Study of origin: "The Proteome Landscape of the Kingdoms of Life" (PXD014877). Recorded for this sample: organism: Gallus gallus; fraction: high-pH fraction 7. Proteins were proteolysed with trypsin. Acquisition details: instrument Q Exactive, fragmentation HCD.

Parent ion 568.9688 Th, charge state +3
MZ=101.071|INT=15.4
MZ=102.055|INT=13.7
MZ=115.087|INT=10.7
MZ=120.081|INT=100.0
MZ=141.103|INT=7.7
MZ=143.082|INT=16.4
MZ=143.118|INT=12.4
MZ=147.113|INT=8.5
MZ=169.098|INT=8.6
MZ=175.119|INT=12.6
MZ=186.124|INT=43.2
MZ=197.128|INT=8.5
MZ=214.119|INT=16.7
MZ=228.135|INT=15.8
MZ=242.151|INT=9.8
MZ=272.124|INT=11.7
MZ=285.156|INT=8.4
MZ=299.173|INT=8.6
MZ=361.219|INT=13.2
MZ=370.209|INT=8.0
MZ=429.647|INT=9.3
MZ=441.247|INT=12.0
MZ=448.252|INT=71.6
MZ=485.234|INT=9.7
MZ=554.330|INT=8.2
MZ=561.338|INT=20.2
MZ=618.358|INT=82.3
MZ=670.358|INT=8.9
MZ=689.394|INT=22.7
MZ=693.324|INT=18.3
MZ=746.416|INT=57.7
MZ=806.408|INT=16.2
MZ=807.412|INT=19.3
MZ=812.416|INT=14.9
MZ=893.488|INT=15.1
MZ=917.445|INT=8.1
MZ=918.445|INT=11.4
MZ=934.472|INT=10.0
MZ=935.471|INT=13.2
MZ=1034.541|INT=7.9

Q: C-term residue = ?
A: Arginine, R.

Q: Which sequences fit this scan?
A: AAVQALEEFGAGLSSVR
Probability: 99%

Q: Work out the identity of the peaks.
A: 101.071: imm(Q); 102.055: imm(E); 115.087: a2; 120.081: imm(F); 143.082: b2; 175.119: y1; 228.135: internal-VQ; 242.151: b3; 299.173: internal-AVQ; 361.219: y3; 370.209: b4; 441.247: b5; 448.252: y4; 554.330: b6; 561.338: y5; 618.358: y6; 689.394: y7; 746.416: y8; 812.416: b8; 893.488: y9
Apparently also in the isolation window: NVAAEIAVQLC(cam)ESVAK (3+), giving 147.113: y1; 214.119: b2; 285.156: b3; 485.234: b5; 693.324: y6; 806.408: y7; 934.472: y8